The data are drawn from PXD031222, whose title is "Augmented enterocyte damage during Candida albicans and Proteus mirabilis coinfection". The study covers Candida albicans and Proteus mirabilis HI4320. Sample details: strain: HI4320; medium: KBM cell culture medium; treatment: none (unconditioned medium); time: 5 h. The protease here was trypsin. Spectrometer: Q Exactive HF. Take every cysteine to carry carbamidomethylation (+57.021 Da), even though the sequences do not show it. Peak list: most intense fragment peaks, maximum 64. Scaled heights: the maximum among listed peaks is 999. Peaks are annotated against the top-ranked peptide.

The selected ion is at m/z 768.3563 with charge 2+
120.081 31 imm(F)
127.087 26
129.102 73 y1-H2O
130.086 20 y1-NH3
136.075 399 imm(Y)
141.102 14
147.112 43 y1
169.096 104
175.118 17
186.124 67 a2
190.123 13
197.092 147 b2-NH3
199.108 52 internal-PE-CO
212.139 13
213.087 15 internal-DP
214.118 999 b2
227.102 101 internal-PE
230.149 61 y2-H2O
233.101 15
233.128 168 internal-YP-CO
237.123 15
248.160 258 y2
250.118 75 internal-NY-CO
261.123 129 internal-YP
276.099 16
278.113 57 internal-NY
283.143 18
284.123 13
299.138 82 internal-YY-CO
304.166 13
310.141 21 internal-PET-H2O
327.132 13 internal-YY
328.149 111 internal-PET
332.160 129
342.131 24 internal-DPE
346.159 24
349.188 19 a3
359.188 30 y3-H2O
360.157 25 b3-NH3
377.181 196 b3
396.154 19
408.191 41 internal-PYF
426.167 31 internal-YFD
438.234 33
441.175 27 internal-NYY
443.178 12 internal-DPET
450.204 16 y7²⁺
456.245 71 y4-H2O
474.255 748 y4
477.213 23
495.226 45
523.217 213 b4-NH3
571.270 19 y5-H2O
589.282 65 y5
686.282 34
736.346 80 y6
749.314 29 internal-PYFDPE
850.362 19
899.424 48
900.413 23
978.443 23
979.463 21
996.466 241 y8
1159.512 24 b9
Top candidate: VNYYPYFDPETK (confidence 0.99)
Modifications: none; Formula: C74H98N14O22; Theoretical neutral mass: 1534.6980 Da; Precursor mass error: +0.0 ppm; Share of listed intensity explained: 87%; Bonds covered: 10 of 11; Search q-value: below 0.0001; Protein match: Aminotransferase (tyrB, B4EYI8); Organism: Proteus mirabilis; Neutral mass: 1534.698 Da